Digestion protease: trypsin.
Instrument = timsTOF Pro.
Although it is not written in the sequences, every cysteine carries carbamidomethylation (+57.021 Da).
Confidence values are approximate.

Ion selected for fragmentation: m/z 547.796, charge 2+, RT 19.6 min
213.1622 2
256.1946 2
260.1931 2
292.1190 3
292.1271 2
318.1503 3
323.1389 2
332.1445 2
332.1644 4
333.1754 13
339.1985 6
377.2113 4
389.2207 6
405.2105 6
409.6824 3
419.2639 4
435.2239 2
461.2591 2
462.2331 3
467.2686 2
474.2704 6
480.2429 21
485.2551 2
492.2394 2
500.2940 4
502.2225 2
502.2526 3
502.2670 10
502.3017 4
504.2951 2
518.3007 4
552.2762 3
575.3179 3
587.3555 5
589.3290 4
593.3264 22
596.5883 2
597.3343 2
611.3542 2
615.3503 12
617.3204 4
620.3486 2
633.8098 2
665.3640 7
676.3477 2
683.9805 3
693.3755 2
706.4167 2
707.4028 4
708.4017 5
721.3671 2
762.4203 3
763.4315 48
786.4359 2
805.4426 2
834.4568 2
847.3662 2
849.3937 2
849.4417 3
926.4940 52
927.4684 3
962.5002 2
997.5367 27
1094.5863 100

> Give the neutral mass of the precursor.
Result 1093.577 Da; calc: (m/z − 1.00728) × 2.

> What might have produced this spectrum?
PAYGLLFADK 90%; else PAYGLIFADK 5%

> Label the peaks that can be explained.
{"y3": 333.1754, "y4": 480.2429, "y5": 593.3264, "y6": 706.4167, "y7": 763.4315, "y8": 926.4940, "y9": 997.5367, "b3": 332.1644, "b5": 502.2670, "b6": 615.3503, "b7": 762.4203, "y4-H2O": 462.2331, "y5-H2O": 575.3179, "b6-H2O": 597.3343, "a5": 474.2704, "a6": 587.3555, "prec": 1094.5863, "internal AYG": 292.1271, "internal AYGL": 405.2105}

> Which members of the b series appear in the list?
b3, b5, b6 and b7.

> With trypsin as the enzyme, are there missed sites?
No missed cleavages.

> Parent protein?
Uncharacterized protein (Amuc_0513, B2UNY1), residues 358 to 367.

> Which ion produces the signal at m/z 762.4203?
m/z 762.4203 is identified as b7, representing the first 7 residues (PAYGLLF), charge 1+.